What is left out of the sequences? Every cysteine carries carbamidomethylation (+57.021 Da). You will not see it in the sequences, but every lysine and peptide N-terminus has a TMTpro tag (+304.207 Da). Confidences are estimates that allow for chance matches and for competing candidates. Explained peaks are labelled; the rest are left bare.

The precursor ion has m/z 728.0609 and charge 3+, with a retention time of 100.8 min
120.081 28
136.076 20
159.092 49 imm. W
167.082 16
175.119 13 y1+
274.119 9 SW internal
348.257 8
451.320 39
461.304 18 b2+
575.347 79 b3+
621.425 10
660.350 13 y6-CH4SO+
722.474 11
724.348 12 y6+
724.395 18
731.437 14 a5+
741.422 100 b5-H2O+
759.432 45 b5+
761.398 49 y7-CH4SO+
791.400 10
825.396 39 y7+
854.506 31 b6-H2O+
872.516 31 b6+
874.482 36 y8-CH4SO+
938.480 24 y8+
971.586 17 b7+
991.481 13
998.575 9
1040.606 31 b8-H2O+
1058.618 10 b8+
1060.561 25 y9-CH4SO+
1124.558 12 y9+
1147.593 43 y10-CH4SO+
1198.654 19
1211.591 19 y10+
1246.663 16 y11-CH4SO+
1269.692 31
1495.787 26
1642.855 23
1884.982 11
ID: GVNPSLVSWLTTMM[Oxidation]GLR
How sure: possible, 55%
Not ruled out: GVNPSLVSWLTTM[Oxidation]MGLR, possible, 45%

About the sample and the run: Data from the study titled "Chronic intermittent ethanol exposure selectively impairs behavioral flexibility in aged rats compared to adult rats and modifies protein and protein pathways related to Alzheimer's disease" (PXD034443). The sample was obtained from Rattus norvegicus. Conditions of this sample: material: hippocampus; time: aged (70 weeks old at start); tmt mix: ethanol gavage and water gavage rats; fraction: 1. Digestion: trypsin. Tandem mass spectra were obtained on Q Exactive HF.